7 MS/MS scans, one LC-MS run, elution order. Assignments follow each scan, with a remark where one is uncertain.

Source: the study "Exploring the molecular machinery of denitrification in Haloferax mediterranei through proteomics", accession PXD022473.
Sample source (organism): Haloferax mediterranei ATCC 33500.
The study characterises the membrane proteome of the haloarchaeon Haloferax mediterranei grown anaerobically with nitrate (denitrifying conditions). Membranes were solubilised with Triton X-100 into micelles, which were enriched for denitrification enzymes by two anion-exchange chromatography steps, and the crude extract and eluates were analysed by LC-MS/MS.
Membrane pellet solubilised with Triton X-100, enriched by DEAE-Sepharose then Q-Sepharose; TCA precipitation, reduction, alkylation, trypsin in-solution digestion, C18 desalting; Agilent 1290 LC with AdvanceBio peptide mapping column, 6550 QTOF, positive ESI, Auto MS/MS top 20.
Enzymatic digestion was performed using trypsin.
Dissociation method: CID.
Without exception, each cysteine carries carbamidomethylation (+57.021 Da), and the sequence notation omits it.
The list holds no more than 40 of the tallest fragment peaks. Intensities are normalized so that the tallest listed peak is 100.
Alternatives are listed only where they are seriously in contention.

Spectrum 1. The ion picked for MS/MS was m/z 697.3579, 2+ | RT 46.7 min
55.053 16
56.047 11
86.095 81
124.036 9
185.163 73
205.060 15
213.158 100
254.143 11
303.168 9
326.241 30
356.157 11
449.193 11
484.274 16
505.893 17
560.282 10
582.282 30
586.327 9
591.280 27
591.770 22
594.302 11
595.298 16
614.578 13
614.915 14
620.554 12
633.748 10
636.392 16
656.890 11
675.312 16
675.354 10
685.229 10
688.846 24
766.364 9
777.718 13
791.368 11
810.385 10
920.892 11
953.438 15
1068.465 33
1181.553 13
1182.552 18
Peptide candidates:
- LVIDGSNTSGFQR 0.90
Chemical formula: C59H96N18O21; Error: +1.1 ppm; Backbone bonds with an ion: 4 of 12; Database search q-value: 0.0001; Taxon: Haloferax mediterranei; Order not shown by the fragments: L1-V2, G5-T8, S9-R13
Fragment annotation:
mz,ion
86.095,imm. L/I
185.163,a2
213.158,b2
326.241,b3
582.282,y11-H2O++
591.280,y11++
594.302,y5
688.846,prec-NH3++
791.368,y7-H2O
953.438,y9
1068.465,y10
1181.553,y11
1182.552,y11 13C

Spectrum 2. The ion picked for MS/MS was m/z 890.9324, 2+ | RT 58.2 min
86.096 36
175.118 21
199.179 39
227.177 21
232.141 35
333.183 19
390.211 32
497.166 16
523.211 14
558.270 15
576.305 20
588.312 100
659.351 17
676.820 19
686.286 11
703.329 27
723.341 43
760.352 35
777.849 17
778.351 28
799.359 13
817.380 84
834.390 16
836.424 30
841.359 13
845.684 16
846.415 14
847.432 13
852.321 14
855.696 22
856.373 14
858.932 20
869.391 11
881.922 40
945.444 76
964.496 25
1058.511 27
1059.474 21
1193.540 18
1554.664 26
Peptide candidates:
- IISDFM[+15.9949]IQGGDPTGTGR 0.99
Chemical formula: C75H121N21O27S; Error: +2.3 ppm; Backbone bonds with an ion: 14 of 16; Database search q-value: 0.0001; Taxon: Haloferax mediterranei; Order not shown by the fragments: S3-D4, P12-T13
Fragment annotation:
mz,ion
86.096,imm. L/I
175.118,y1
199.179,a2
227.177,b2
232.141,y2
333.183,y3
390.211,y4
576.305,b5
588.312,y6
676.820,y13++
703.329,y7
723.341,b6
760.352,y8
777.849,y15++
778.351,y15++ 13C
799.359,y9-H2O
817.380,y9
834.390,y16++
836.424,b7
858.932,prec-CH4SO++
881.922,prec-H2O++
945.444,y10
964.496,b8
1058.511,y11
1193.540,b11
1554.664,y15

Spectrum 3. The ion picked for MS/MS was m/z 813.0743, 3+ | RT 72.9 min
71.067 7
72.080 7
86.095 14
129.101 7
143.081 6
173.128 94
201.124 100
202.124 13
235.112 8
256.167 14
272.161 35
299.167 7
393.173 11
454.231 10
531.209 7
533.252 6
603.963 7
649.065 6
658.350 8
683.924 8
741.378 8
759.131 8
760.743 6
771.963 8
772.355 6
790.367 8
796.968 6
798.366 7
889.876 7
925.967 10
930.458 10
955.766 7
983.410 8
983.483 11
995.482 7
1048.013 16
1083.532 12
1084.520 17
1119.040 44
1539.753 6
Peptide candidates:
- TVAAEDGSVELERPEILHIETE 0.90
Chemical formula: C104H169N27O40; Error: -0.4 ppm; Backbone bonds with an ion: 6 of 21; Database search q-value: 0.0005; Taxon: Haloferax mediterranei; Order not shown by the fragments: T1-V2, G7-I16, L17-E22
Fragment annotation:
mz,ion
72.080,imm. V
86.095,imm. L/I
143.081,internal AA
173.128,a2
201.124,b2
272.161,b3
454.231,b5-H2O
741.378,y6
925.967,y16++
983.483,y17++
1048.013,y18++
1083.532,y19++
1119.040,y20++

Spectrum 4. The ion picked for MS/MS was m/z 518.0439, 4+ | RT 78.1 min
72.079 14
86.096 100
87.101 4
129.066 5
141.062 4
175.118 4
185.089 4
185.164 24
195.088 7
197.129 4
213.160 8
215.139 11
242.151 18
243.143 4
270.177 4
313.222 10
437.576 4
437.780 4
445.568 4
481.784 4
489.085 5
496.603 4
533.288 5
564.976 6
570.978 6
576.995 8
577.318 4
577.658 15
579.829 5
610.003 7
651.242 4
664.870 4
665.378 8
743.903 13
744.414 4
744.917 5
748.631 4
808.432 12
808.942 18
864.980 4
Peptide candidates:
- AGLVIEGTGLGHIHTDLIPR 0.90
Chemical formula: C92H153N27O27; Error: +1.7 ppm; Backbone bonds with an ion: 8 of 19; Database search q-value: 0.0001; Taxon: Haloferax mediterranei; Order not shown by the fragments: A1-G2, G7-T8, G9-L10, G11-P19
Fragment annotation:
mz,ion
72.079,imm. V
86.096,imm. L/I
87.101,imm. L/I 13C
129.066,b2
175.118,y1
185.164,internal LV-CO
195.088,internal GH
213.160,internal LV
242.151,b3
576.995,y16+++
579.829,y10++
610.003,y17+++
664.870,y12++
743.903,y14++
808.432,y15++
864.980,y16++

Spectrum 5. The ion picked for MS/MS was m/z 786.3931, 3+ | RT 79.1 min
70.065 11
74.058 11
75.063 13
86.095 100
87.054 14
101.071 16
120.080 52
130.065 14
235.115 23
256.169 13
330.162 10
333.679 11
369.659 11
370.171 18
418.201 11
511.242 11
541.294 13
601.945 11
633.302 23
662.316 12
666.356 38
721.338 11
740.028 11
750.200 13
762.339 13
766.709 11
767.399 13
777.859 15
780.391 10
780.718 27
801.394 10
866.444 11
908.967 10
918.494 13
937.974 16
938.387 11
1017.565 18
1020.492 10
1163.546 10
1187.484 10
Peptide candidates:
- GPNTNGSQFFITLDAQPHLDGK 0.60
Fragment annotation:
mz,ion
70.065,imm. P
86.095,imm. L/I
87.054,imm. N
101.071,imm. Q
120.080,imm. F
333.679,y6++
370.171,b4
666.356,y6
780.391,prec-H2O+++
780.718,prec-NH3+++
908.967,y16++
1163.546,b11

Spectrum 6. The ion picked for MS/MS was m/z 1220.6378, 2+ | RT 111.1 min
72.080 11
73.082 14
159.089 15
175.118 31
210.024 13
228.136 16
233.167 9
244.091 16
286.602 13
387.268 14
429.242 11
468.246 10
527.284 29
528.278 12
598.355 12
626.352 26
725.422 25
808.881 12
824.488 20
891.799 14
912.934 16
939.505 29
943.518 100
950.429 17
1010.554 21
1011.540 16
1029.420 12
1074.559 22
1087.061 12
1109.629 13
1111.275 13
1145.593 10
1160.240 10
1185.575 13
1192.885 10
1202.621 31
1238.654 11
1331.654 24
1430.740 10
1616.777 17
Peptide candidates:
- AVDGALVVVDAVEGAMPQTETVLR 0.99
Chemical formula: C105H178N28O36S; Error: -2.8 ppm; Backbone bonds with an ion: 13 of 23; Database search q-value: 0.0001; Taxon: Haloferax mediterranei; Order not shown by the fragments: A1-L6, P17-T21, V22-L23
Fragment annotation:
mz,ion
72.080,imm. V
175.118,y1
244.091,internal DGA
387.268,y3
527.284,b6
598.355,a7
626.352,b7
725.422,b8
824.488,b9
939.505,b10
943.518,y8
1010.554,b11
1074.559,y9
1109.629,b12
1145.593,y10
1185.575,y11-NH3
1202.621,y11
1238.654,b13
1331.654,y12
1430.740,y13
1616.777,y15

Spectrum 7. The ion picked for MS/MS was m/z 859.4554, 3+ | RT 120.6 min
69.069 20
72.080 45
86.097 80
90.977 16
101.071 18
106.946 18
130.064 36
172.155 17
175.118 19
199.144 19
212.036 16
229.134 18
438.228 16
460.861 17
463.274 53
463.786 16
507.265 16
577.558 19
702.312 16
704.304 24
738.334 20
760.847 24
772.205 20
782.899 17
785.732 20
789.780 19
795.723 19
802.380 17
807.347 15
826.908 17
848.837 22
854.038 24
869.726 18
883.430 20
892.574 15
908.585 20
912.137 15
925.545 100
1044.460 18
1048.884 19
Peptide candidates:
- DGDHTIVVGEDWTIIPLENLIAR 0.60
Fragment annotation:
mz,ion
72.080,imm. V
86.097,imm. L/I
175.118,y1
463.274,y8++
704.304,b13-H2O++
738.334,b7
760.847,b14-H2O++
925.545,y8